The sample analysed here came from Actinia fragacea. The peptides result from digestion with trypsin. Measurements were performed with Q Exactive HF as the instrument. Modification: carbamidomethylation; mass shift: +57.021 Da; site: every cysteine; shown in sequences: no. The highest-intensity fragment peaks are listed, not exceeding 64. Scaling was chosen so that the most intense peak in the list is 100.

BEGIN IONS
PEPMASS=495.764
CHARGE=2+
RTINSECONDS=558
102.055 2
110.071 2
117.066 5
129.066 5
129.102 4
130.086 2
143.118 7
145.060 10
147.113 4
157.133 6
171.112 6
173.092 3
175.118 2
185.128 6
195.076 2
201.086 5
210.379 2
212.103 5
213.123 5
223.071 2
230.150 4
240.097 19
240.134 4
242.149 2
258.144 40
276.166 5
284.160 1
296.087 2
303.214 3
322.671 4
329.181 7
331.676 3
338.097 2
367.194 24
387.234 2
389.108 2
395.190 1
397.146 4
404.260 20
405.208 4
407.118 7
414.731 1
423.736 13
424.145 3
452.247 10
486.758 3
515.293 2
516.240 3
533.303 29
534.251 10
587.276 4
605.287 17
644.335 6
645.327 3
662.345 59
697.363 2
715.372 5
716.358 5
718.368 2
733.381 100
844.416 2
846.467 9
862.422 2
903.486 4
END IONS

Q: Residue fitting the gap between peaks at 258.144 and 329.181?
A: Peak-to-peak difference 71.037; matches alanine (A), residue mass 71.037.

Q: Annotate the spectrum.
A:
y6	733.381
y5	662.345
b3	258.144
y4	533.303
y6++	367.194
y3	404.260
y7++	423.736
b2	145.060
y8++	452.247
y7	846.467
b4	329.181
internal GL-CO	143.118
y5-H2O	644.335
internal LA	185.128
internal LA-CO	157.133
internal GL	171.112
internal AE	201.086
y6-H2O	715.372
a2	117.066
y6-NH3	716.358
a3	230.150
y5-H2O++	322.671
y1	147.113
y1-H2O	129.102
y8	903.486
b3-H2O	240.134
internal AE-CO	173.092
precursor-H2O++	486.758
y5++	331.676
internal EETR	516.240
y2	303.214
y1-NH3	130.086
y4-H2O	515.293
internal GLA	242.149
y3-NH3	387.234
Imm-E	102.055
b8	844.416
y7-H2O++	414.731

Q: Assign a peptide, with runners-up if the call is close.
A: SGLAEETRK
Probability correct: 0.99

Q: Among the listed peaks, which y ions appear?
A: y1, y2, y3, y4, y5, y6, y7 and y8.

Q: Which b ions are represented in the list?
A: b2, b3, b4 and b8.

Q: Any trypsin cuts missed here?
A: Missed cleavage count: 1; located after R8.